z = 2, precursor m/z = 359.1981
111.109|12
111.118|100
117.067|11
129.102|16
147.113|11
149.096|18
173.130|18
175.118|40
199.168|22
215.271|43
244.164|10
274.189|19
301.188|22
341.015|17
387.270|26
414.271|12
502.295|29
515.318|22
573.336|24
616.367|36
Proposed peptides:
  GSADLVR	very high, 99%
Mods: none
Mass error: -0.1 ppm
Intensity explained: 29%
Backbone bonds with an ion: 5 of 6
Protein: Mannose-1-phosphate guanylyltransferase (manB, L7N6A5)
Protein's organism: Mycobacterium tuberculosis
Neutral mass: 716.382 Da
Residues the ladder does not order: G1-S2
Ion assignments:
a2	117.067
y1	175.118
y2	274.189
y3	387.270
y4	502.295
y5	573.336
Likely also present: VTTLGPK, charge 2, m/z 358.22; its peaks: y1 147.113, y2 244.164, y3 301.188, y4 414.271, y5 515.318, y6 616.367

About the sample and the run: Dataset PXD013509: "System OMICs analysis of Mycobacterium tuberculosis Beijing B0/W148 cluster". Sample origin: Mycobacterium tuberculosis. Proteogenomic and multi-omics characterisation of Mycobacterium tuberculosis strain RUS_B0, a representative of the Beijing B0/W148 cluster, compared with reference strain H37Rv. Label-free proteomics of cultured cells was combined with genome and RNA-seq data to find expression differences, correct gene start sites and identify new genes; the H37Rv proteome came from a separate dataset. Experimental condition: material: cells; medium: Middlebrook 7H9 with OADC; extract: whole-cell lysate, in-gel trypsin digest. Proteolysis: trypsin. Analysis was carried out on Q Exactive.